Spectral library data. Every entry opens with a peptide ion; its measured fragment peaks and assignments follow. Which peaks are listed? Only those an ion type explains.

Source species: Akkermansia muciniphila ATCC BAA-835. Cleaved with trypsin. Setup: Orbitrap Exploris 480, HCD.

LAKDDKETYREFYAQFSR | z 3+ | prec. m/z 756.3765
120.081 : 5 [F immonium] | 136.077 : 2 [Y immonium] | 157.133 : 21 [a2] | 175.119 : 9 [y1] | 185.128 : 9 [b2] | 200.139 : 14 [int AK]
245.127 : 2 [y2-NH3] | 313.227 : 2 [b3] | 359.155 : 5 [int KDD] | 428.251 : 9 [b4] | 543.281 : 7 [b5] | 608.312 : 5 [y5]
652.301 : 3 [y15^3+] | 683.831 : 4 [y10^2+] | 695.002 : 72 [y16^3+] | 718.681 : 56 [y17^3+] | 734.354 : 17 [y11^2+] | 748.883 : 3 [b12^2+]
750.373 : 13 [parent-H2O^3+] | 750.704 : 20 [parent-NH3^3+] | 771.377 : 5 [y6] | 798.876 : 23 [y12^2+] | 854.422 : 4 [y13-NH3^2+] | 862.926 : 36 [y13^2+]
911.435 : 2 [y14-H2O^2+] | 911.918 : 4 [y14-NH3^2+] | 918.453 : 4 [y7] | 920.437 : 39 [y14^2+] | 929.947 : 2 [b15^2+] | 968.938 : 5 [y15-H2O^2+]
969.442 : 10 [y15-NH3^2+] | 977.951 : 100 [y15^2+] | 1032.993 : 4 [y16-H2O^2+] | 1033.494 : 6 [y16-NH3^2+] | 1042.002 : 47 [y16^2+] | 1047.500 : 8 [y8]
1069.005 : 3 [y17-NH3^2+] | 1077.522 : 20 [y17^2+]
Confidence in the match: 0.99

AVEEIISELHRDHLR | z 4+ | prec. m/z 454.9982
102.055 : 6 [E immonium] | 110.071 : 2 [H immonium] | 143.118 : 60 [a2] | 171.113 : 18 [b2] | 175.119 : 9 [y1] | 201.124 : 5 [int IS]
215.139 : 5 [int EI-CO] | 229.118 : 3 [int VE] | 231.097 : 11 [int EE-CO] | 241.082 : 7 [int EE-H2O] | 243.134 : 2 [int EI] | 259.093 : 15 [int EE]
300.155 : 2 [b3] | 348.701 : 2 [y5^2+] | 354.165 : 5 [int EEI-H2O] | 358.160 : 2 [int VEE] | 372.176 : 3 [int EEI] | 388.208 : 8 [y9^3+]
417.227 : 8 [y6^2+] | 425.262 : 16 [y3] | 425.902 : 6 [y10^3+] | 429.197 : 4 [b4] | 473.770 : 11 [y7^2+] | 538.291 : 13 [y8^2+]
540.289 : 3 [y4] | 572.801 : 6 [y9-H2O^2+] | 573.296 : 10 [y9-NH3^2+] | 581.808 : 100 [y9^2+] | 629.344 : 5 [y10-H2O^2+] | 629.840 : 8 [y10-NH3^2+]
638.350 : 69 [y10^2+] | 685.887 : 2 [y11-H2O^2+] | 686.376 : 3 [y11-NH3^2+] | 694.891 : 34 [y11^2+] | 750.413 : 3 [y12-H2O^2+] | 750.905 : 3 [y12-NH3^2+]
759.415 : 11 [y12^2+] | 816.430 : 2 [y6-NH3] | 823.932 : 4 [y13^2+]
Confidence in the match: 0.99

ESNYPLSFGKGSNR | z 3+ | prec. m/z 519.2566
102.055 : 36 [a1] | 136.076 : 30 [Y immonium] | 175.119 : 9 [y1] | 183.149 : 21 [int PL-CO] | 189.088 : 8 [a2] | 199.072 : 10 [b2-H2O]
211.144 : 10 [int PL] | 313.114 : 21 [b3-H2O] | 426.719 : 31 [y8^2+] | 433.215 : 15 [y4] | 483.262 : 25 [y9^2+] | 523.278 : 8 [y10-NH3^2+]
531.788 : 100 [y10^2+] | 613.326 : 19 [y11^2+] | 618.331 : 24 [y6] | 765.402 : 14 [y7] | 852.431 : 35 [y8] | 965.517 : 9 [y9]
1062.576 : 11 [y10]
Confidence in the match: 0.99

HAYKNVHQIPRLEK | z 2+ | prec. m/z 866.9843
101.071 : 12 [Q immonium] | 110.071 : 26 [H immonium] | 129.102 : 17 [y1-H2O] | 181.108 : 25 [a2] | 209.103 : 88 [b2] | 354.156 : 40 [b3-H2O]
372.167 : 38 [b3] | 500.260 : 19 [b4] | 596.296 : 13 [b5-H2O] | 614.306 : 12 [b5] | 617.352 : 7 [y10^2+] | 642.395 : 87 [y5]
672.873 : 12 [b11^2+] | 681.405 : 11 [y11^2+] | 713.373 : 42 [b6] | 729.414 : 9 [b12^2+] | 755.475 : 41 [y6] | 762.935 : 86 [y12^2+]
793.928 : 36 [b13^2+] | 798.453 : 52 [y13^2+] | 822.433 : 9 [a7] | 850.434 : 34 [b7] | 857.982 : 59 [parent-H2O^2+] | 858.476 : 100 [parent-NH3^2+]
883.533 : 38 [y7] | 978.486 : 28 [b8] | 1020.595 : 77 [y8] | 1091.574 : 51 [b9] | 1119.661 : 32 [y9] | 1216.682 : 7 [y10-NH3]
1233.708 : 73 [y10] | 1361.805 : 41 [y11] | 1524.865 : 47 [y12] | 1595.907 : 9 [y13]
Confidence in the match: 0.99